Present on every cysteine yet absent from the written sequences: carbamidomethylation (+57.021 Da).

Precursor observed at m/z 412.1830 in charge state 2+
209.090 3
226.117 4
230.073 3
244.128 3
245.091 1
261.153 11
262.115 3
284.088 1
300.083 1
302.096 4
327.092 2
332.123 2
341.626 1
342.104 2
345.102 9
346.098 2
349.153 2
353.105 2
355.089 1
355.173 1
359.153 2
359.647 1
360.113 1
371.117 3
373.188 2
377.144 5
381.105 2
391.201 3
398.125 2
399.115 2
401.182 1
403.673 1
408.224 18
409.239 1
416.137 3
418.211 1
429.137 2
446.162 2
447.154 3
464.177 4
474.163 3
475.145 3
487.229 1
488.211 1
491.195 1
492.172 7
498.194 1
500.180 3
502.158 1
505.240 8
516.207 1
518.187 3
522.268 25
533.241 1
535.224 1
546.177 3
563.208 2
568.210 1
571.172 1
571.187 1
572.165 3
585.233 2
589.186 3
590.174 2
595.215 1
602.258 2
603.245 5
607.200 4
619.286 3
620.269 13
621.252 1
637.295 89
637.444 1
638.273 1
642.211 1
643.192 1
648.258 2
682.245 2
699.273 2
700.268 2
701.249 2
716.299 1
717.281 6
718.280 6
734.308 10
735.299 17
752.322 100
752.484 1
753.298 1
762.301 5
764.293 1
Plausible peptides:
1. DGGDAFGGK	0.90
Modifications: none; Elemental formula: C34H50N10O14; Calculated mass: 822.3508 Da; Matched intensity: 12%; Bonds covered: 4 of 8; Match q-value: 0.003; Taxon: Candidatus Lokiarchaeum
Labelled peaks: 230.073 (b3), 244.128 (y3-NH3), 261.153 (y3), 327.092 (b4-H2O), 345.102 (b4), 391.201 (y4-NH3), 398.125 (b5-H2O), 403.673 (p-NH3 2+), 408.224 (y4), 416.137 (b5), 563.208 (b6)

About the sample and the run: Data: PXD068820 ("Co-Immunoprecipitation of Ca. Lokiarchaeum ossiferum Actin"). The sample under study is from Candidatus Lokiarchaeum ossiferum. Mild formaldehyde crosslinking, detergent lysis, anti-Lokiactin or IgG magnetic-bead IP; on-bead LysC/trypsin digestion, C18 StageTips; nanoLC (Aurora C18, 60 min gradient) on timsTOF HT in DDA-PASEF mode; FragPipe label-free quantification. Experimental condition: material: formaldehyde-crosslinked cell lysate; treatment: anti-Lokiactin antibody pull-down; extract: immunoprecipitation, on-bead digest. Digestion: trypsin. Data acquired on timsTOF HT.